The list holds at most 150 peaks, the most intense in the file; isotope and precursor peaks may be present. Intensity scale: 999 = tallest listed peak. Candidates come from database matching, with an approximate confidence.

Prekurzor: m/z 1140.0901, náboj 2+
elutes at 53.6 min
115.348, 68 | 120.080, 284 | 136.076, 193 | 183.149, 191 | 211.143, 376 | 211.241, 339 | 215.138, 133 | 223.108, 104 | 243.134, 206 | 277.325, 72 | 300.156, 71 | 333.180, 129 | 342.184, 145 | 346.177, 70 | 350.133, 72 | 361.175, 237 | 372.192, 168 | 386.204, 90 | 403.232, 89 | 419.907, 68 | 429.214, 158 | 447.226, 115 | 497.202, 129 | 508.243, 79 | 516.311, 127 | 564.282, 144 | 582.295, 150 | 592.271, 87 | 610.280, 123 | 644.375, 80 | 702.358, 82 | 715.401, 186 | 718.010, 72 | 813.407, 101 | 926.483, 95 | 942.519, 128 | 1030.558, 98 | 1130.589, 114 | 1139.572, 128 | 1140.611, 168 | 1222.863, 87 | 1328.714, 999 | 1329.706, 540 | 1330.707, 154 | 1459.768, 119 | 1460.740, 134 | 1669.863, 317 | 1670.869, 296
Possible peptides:
- ELFGYPLMPTTSGGLAQIQQK: confident, 99%
Modifications: none
Mass error: -0.5 ppm
Bonds covered: 10 of 20
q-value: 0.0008
Assignments: 1328.71: y13, 1329.71: y13 iso1, 211.14: int. PL, 1669.86: y16, 1670.87: y16 iso1, 120.08: imm(F), 243.13: b2, 136.08: imm(Y), 183.15: int. PL-CO, 715.40: y6, 372.19: b3-H2O, 429.21: b4-H2O, 1330.71: y13 iso2, 582.30: a5, 342.18: int. PLM, 215.14: a2, 942.52: y9, 516.31: y4, 610.28: b5, 1459.77: y14, 447.23: b4, 386.20: y3-NH3, 403.23: y3, 592.27: b5-H2O, 644.38: y5, 300.16: int. PTT

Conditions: Digestion protease: trypsin. Measured on Q Exactive HF.